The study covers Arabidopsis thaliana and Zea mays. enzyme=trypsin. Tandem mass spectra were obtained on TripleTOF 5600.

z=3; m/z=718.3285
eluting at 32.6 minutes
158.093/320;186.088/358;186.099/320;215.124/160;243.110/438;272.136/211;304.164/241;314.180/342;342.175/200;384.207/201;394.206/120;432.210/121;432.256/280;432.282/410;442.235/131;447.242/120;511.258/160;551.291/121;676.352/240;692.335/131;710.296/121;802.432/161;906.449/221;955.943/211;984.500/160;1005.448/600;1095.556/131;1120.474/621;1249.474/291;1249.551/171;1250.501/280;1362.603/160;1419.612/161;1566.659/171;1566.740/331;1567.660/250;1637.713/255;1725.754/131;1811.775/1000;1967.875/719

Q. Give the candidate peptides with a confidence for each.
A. {"NAGVSSAFGLEDEAEEDKRE": "99%"}

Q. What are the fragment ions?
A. 1811.775 y16, 1967.875 y18, 1120.474 y9, 1005.448 y8, 243.110 b3, 186.088 b2, 314.180 a4, 158.093 a2, 432.256 y3, 1637.713 y14, 1567.660 y13 M+1, 304.164 y2, 676.352 y5, 955.943 y17^2, 342.175 b4, 1566.659 y13, 1249.551 y10, 1419.612 y12, 1362.603 y11, 710.296 y12^2

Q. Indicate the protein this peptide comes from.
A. Transmembrane protein 87B (Tmem87b_0, A0A3L6G2D9, Zea mays), residues 491 to 510 (not unique: other genes encoding it, 3).

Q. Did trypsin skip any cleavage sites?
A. Missed cleavage count: 2; located after K18 and R19.

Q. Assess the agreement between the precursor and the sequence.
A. By calculation the m/z is 718.3258, which means an error of +3.7 ppm.